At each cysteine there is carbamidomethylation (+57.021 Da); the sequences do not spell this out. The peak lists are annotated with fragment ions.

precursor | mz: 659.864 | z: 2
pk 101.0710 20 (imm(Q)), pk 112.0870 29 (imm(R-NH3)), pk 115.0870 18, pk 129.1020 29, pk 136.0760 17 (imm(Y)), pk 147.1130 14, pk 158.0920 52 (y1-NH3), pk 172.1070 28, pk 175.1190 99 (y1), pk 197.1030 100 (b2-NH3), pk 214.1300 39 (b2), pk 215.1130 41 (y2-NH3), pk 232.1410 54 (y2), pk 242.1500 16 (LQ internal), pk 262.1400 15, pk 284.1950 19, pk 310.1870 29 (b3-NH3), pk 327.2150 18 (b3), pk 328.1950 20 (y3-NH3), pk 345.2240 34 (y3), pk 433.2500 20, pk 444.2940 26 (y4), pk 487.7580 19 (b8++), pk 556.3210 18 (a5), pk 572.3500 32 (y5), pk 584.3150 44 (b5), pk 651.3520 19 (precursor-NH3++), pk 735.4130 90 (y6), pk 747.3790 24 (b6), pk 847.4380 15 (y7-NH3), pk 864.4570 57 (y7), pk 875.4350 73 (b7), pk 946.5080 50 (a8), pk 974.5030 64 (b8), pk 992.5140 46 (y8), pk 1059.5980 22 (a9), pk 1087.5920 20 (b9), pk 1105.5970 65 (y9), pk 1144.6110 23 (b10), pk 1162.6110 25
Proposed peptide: GRLQEYQVIGR [high, 99%]
Elemental formula: C57H95N19O17 | Calculated monoisotopic mass: 1317.7153 Da | Explained intensity: 88% | Species: Neurospora crassa | Neutral mass: 1317.713 Da | Order not fixed by the main ion series: G1-R2

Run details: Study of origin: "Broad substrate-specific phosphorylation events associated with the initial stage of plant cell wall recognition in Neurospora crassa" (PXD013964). Sample species: Neurospora crassa. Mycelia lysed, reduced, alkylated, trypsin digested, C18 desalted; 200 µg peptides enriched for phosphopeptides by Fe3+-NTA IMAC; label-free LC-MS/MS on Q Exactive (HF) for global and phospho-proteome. The sample: strain: FGSC 2489; genotype: wild type; medium: Vogel's salts, pre-grown on 2% sucrose; treatment: glucomannodextrins; dose: 2 mM; time: 2 minute. Enzymatic digestion was performed using trypsin.